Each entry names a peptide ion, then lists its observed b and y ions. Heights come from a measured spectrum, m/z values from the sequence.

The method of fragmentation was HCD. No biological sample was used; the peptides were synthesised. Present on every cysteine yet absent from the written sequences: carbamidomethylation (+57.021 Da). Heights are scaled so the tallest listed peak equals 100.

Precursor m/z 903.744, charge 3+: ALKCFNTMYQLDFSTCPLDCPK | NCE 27
147.1128	3	y1
185.1284	4	b2
244.1656	12	y2
313.2234	2	b3
365.1836	7	y6 2+
404.1962	26	y3
418.2102	3	b7 2+
445.1989	10	y7 2+
473.2541	4	b4
483.7304	2	b8 2+
519.2231	15	y4
565.2621	4	b9 2+
612.7730	2	y10 2+
620.3225	8	b5
629.2914	5	b10 2+
632.3073	5	y5
685.8334	5	b11 2+
726.8285	2	y12 2+
729.3600	100	y6
734.3654	9	b6
743.3469	8	b12 2+
835.4131	10	b7
860.3971	1	b14 2+
872.3895	4	y14 2+
889.3906	39	y7
966.4536	24	b8
990.4383	42	y8
1077.4703	56	y9
1129.5168	16	b9
1224.5387	32	y10
1257.5754	12	b10
1339.5657	41	y11
1370.6595	5	b11
1452.6498	18	y12
1485.6865	11	b12
1580.7084	3	y13
1632.7549	2	b13
1719.7869	1	b14
1743.7717	1	y14
1980.8652	1	b16

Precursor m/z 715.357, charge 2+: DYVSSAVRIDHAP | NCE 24
116.0706	4	y1
187.1077	3	y2
279.0975	7	b2
378.1660	4	b3
576.3120	4	y11 2+
622.3069	36	b11 2+
657.8255	100	b12 2+
708.3787	2	y6
807.4471	2	y7
965.5163	5	y9
1052.5483	8	y10
1106.5476	6	b10
1243.6066	4	b11

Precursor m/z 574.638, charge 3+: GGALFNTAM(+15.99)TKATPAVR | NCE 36
115.0502	8	b2
175.1190	30	y1
186.0873	70	b3
221.6423	2	y4 2+
274.1874	2	y2
299.1714	15	b4
345.2245	2	y3
371.7321	1	y7 2+
422.2560	5	y8 2+
442.2773	55	y4
446.2398	1	b5
495.7737	22	y9 2+
531.2922	27	y10 2+
543.3250	43	y5
581.8161	31	y11 2+
614.3621	100	y6
638.8375	46	y12 2+
712.3718	48	y13 2+
742.4570	43	y7
768.9138	5	y14 2+
843.5047	59	y8
990.5401	18	y9
1061.5771	8	y10
1162.6249	4	y11

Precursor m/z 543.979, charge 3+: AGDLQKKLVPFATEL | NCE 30
129.0659	6	b2
132.1019	100	y1
244.0928	31	b3
261.1445	10	y2
357.1768	15	b4
362.1922	5	y3
371.2163	1	b7 2+
427.7584	3	b8 2+
433.2293	1	y4
477.2926	11	b9 2+
485.2354	11	b5
525.8190	5	b10 2+
599.3531	28	b11 2+
613.3304	5	b6
634.8717	29	b12 2+
685.3956	23	b13 2+
741.4254	14	b7
749.9169	24	b14 2+
854.5094	6	b8
953.5778	26	b9
1197.6990	1	b11

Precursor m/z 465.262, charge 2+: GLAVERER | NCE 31
171.1128	68	b2
175.1190	100	y1
242.1499	54	b3
295.1562	2	y4 2+
304.1616	12	y2
341.2183	6	b4
344.6905	15	y5 2+
380.2090	39	y6 2+
436.7511	15	y7 2+
460.2627	14	y3
589.3052	15	y4
626.3621	14	b6
688.3737	18	y5
755.4046	52	b7
759.4108	23	y6

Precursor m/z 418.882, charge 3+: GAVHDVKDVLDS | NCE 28
106.0499	100	y1
129.0659	10	b2
221.0768	39	y2
228.1343	3	b3
338.6792	1	y6 2+
354.1954	3	b7 2+
365.1932	13	b4
388.2134	1	y7 2+
411.7089	32	b8 2+
433.2293	1	y4
461.2431	60	b9 2+
480.2201	30	b5
514.2563	3	y9 2+
517.7851	13	b10 2+
563.7906	3	y10 2+
575.2986	29	b11 2+
579.2885	25	b6
676.3512	2	y6
707.3835	9	b7
822.4105	16	b8
890.4465	1	y8
921.4789	9	b9

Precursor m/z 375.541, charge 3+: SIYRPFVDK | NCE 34
147.1128	100	y1
201.1234	17	b2
262.1397	88	y2
361.2082	18	y3
381.2189	9	y6 2+
462.7505	79	y7 2+
508.2766	9	y4
519.2925	8	y8 2+
520.2878	6	b4
605.3293	28	y5
617.3406	1	b5
761.4304	4	y6
924.4938	5	y7

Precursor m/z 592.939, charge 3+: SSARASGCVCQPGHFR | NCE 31
175.0713	2	b2
175.1190	8	y1
230.1268	2	y3 2+
307.1639	22	y5 2+
309.1537	2	b7 2+
322.1874	6	y2
389.1690	10	b8 2+
402.2096	3	b4
438.7032	7	b9 2+
451.2085	7	y7 2+
459.2463	3	y3
516.2678	10	y4
518.7186	7	b10 2+
560.2787	5	b6
582.7479	2	b11 2+
613.3205	100	y5
617.3002	4	b7
688.3033	3	y12 2+
728.3145	4	b14 2+
741.3791	19	y6
777.3308	36	b8
801.8486	3	b15 2+
801.8724	3	y14 2+
876.3992	34	b9
901.4097	22	y7
1036.4299	12	b10
1164.4884	9	b11

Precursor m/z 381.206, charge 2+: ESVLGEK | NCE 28
147.1128	31	y1
217.0819	4	b2
223.6341	3	y4 2+
273.1683	4	y5 2+
276.1554	6	y2
316.1503	1	b3
333.1768	100	y3
446.2609	67	y4
486.2558	1	b5
545.3293	17	y5
632.3614	7	y6

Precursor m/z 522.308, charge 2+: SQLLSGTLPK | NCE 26
147.1128	3	y1
216.0979	93	b2
244.1656	19	y2
329.1819	42	b3
357.2496	3	y3
414.7631	1	y8 2+
442.2660	6	b4
458.2973	1	y4
478.7924	2	y9 2+
515.3188	13	y5
529.2980	2	b5
602.3508	53	y6
687.3672	1	b7
715.4349	64	y7
800.4512	1	b8
828.5189	100	y8

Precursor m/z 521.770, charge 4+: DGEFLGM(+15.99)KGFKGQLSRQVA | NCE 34
173.0557	59	b2
189.1234	12	y2
302.0983	37	b3
401.2325	6	y7 2+
429.7432	7	y8 2+
440.2578	13	y12 3+
473.2831	10	y4
489.2697	15	y13 3+
493.7907	17	y9 2+
508.2768	81	y14 3+
545.9715	66	y15 3+
560.3151	58	y5
567.3250	7	y10 2+
594.9943	100	y16 3+
595.8356	46	y11 2+
638.0085	22	y17 3+
657.0156	19	y18 3+
659.8831	40	y12 2+
673.3992	40	y6
761.9116	72	y14 2+
801.4577	10	y7
818.4536	22	y15 2+
858.4792	41	y8
1190.6641	6	y11

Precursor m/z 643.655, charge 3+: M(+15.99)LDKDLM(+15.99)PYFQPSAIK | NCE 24
147.1128	9	y1
258.1630	1	y5 2+
260.1969	24	y2
261.1267	18	b2
331.2340	1	y3
366.6835	6	b6 2+
376.1537	3	b3
395.7265	3	y7 2+
440.2012	69	b7 2+
488.7275	8	b8 2+
504.2487	3	b4
515.3188	36	y5
525.7845	89	y9 2+
570.2592	14	b9 2+
599.3022	8	y10 2+
619.2756	13	b5
707.8227	2	b11 2+
732.3597	30	b6
777.4053	2	y13 2+
790.4457	72	y7
834.9187	21	y14 2+
879.3951	62	b7
891.4608	4	y15 2+
953.5091	12	y8
1050.5619	100	y9
1139.5111	4	b9

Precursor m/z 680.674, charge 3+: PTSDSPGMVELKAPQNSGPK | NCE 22
147.1128	3	y1
199.1077	48	b2
244.1656	4	y2
286.1397	4	b3
364.1903	3	y7 2+
399.7089	9	y8 2+
401.1667	15	b4
463.7563	7	y9 2+
488.1987	11	b5
520.2984	17	y10 2+
634.3539	3	y12 2+
657.3239	28	b13 2+
727.3734	39	y7
728.3848	17	y14 2+
773.3134	5	b8
776.9113	37	y15 2+
798.4105	30	y8
820.4272	26	y16 2+
872.3818	4	b9
877.9407	14	y17 2+
921.4567	100	y18 2+
926.5054	9	y9
971.9806	50	y19 2+
1001.4244	8	b10
1114.5085	8	b11